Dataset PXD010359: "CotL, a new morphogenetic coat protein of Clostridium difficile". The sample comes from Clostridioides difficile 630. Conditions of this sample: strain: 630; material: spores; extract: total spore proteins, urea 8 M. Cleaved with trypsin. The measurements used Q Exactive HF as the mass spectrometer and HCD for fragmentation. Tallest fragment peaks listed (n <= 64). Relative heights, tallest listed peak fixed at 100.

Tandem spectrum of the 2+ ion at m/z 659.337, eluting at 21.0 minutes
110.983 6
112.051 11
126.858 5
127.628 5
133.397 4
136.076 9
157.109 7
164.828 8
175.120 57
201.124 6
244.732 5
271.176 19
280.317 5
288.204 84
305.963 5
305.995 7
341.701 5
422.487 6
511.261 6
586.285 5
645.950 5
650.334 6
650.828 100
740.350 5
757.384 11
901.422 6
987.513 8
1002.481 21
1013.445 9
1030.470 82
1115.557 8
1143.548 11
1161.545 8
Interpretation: no peptide assigned